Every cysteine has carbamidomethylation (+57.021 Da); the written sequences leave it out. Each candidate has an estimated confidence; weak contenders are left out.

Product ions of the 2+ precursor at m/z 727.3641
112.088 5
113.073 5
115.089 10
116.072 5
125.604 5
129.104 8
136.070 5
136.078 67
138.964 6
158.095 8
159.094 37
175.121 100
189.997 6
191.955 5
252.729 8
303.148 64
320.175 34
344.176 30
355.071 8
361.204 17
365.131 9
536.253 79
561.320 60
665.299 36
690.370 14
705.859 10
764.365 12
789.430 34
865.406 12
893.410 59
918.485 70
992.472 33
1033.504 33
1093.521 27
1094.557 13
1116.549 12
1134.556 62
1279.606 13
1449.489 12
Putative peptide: YRTDEVEVTWR, firm
Modifications: none
Molecular formula: C64H96N18O21
Share of listed intensity explained: 88%
Backbone bonds with an ion: 9 of 10
Organism: Homo sapiens
Precursor neutral mass: 1452.714 Da
Order not fixed by the main ion series: Y1-R2
Matched peaks: 112.09 = immonium R-NH3, 136.08 = immonium Y, 158.10 = y1-NH3, 159.09 = immonium W, 175.12 = y1, 303.15 = b2-NH3, 320.18 = b2, 344.18 = y2-NH3, 361.20 = y2, 536.25 = b4, 561.32 = y4, 665.30 = b5, 690.37 = y5, 764.37 = b6, 789.43 = y6, 893.41 = b7, 918.49 = y7, 992.47 = b8, 1033.50 = y8, 1093.52 = b9, 1116.55 = y9-H2O, 1134.56 = y9, 1279.61 = b10

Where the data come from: The biological source of the sample is Homo sapiens. The sample was digested using trypsin. Frag. method: HCD.